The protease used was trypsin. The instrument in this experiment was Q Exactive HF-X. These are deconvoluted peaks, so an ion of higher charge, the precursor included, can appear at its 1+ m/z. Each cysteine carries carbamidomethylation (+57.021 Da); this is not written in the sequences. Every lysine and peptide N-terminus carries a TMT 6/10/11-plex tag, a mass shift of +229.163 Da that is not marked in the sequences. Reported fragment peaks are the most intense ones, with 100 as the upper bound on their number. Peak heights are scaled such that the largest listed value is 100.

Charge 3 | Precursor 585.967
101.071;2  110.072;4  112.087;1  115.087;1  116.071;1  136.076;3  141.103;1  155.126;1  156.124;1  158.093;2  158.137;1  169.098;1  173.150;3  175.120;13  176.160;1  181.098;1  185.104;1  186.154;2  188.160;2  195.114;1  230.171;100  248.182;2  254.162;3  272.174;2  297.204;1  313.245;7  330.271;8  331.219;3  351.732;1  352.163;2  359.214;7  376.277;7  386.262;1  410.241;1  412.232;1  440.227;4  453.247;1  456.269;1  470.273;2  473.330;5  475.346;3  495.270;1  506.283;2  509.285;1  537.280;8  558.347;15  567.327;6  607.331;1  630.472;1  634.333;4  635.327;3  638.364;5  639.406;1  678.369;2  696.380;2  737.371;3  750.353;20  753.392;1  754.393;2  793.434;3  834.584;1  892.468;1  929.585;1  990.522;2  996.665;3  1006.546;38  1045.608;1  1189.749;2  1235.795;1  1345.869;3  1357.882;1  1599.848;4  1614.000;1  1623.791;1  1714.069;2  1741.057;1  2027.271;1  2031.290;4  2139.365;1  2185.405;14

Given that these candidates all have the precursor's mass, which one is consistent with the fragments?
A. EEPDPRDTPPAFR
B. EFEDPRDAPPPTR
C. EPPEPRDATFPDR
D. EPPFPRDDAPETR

Select B (EFEDPRDAPPPTR). A count of matched b and y ions gives 2 for A, 10 for B, 4 for C and 3 for D.

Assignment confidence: 0.98
Fragment matches:
112.087,imm. R-NH3
158.093,y1-NH3
175.120,y1
230.171,cleaved tag
331.219,a1
359.214,b1
440.227,internal PRDA
453.247,y4-NH3
470.273,y4
506.283,b2
537.280,internal PRDAP
567.327,y5
607.331,a3
634.333,internal PRDAPP
635.327,b3
638.364,y6
750.353,b4
753.392,y7
892.468,y8-NH3
1006.546,y9